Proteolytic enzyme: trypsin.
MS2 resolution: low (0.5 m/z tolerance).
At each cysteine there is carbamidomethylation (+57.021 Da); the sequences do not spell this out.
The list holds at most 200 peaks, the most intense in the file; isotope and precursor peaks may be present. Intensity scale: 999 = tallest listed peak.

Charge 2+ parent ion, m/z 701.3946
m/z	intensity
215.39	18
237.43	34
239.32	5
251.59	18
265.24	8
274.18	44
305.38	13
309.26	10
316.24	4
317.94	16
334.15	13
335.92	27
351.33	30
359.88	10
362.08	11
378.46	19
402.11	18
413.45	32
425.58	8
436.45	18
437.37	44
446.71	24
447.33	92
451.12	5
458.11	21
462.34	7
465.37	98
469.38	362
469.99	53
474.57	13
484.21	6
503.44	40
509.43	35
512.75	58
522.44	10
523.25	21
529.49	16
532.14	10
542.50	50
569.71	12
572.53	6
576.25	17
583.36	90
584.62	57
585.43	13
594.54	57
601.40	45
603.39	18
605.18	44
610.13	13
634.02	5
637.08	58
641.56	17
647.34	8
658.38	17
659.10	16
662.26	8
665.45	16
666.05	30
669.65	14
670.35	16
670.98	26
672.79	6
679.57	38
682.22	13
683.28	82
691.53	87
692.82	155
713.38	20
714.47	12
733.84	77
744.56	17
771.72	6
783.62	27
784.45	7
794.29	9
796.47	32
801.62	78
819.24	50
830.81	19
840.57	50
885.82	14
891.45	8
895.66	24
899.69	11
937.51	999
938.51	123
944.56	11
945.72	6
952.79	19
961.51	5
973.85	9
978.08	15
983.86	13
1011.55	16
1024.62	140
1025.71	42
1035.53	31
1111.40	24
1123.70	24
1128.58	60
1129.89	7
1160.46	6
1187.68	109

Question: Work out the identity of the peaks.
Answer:
937.51 y9
469.38 y9^2
1024.62 y10
938.51 y9 13C
1187.68 y11
465.37 b4
447.33 b4-18
583.36 y5
1128.58 b11
512.75 y10^2
594.54 y11^2
840.57 y8
601.40 b6-18
437.37 a4
274.18 y2
1025.71 y10 13C
783.62 y7
784.45 y7 13C

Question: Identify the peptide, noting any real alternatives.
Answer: LTYSPGAEPLVVR
Confidence: almost certain

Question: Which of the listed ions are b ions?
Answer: b4 and b11.

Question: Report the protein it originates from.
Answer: DUF1793-domain-containing protein (M408DRAFT_281196, A0A0C2WZN4), residues 25 to 37.

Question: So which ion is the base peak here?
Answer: That's y9 at m/z 937.51, in other words the last 9 residues (PGAEPLVVR), charge 1+.